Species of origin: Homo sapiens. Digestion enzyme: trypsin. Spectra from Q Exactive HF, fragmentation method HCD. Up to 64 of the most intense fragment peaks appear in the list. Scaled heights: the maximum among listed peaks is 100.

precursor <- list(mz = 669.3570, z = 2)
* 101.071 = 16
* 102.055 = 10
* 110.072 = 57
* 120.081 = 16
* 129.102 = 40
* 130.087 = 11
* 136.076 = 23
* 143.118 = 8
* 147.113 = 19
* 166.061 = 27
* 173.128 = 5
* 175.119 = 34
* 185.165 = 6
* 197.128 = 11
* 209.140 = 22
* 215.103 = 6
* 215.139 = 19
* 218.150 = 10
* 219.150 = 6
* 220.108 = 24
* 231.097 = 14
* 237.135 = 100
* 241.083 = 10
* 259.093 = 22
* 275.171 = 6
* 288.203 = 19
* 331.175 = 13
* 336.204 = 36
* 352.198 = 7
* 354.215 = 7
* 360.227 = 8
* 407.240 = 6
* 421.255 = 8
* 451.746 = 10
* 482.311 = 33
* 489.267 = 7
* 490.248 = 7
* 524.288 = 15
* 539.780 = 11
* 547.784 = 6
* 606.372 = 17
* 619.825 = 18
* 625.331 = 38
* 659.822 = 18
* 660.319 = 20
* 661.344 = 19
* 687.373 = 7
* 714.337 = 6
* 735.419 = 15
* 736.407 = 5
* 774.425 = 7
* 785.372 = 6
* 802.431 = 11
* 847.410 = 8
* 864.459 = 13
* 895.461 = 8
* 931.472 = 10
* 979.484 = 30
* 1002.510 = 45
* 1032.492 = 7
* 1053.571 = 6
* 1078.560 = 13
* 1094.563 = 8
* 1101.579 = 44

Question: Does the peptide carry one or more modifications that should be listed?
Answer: No modification to report.

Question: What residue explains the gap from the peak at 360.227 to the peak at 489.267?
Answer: Gap 129.040: glutamate (E), residue mass 129.043.

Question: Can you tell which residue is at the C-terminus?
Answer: Lysine [K].

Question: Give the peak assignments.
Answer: 102.06 (E immonium); 110.07 (H immonium); 129.10 (y1-H2O); 130.09 (y1-NH3); 147.11 (y1); 209.14 (a2); 218.15 (y2); 237.14 (b2); 336.20 (b3); 360.23 (y4); 407.24 (b4); 489.27 (y5); 619.83 (y12^2+); 802.43 (y8); 931.47 (y9); 1002.51 (y10); 1101.58 (y11)

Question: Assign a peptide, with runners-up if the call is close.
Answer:
1. VHVAEALEEAAAK - firm, 99%

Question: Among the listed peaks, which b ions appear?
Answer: b2, b3 and b4.

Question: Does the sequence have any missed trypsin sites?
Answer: Zero.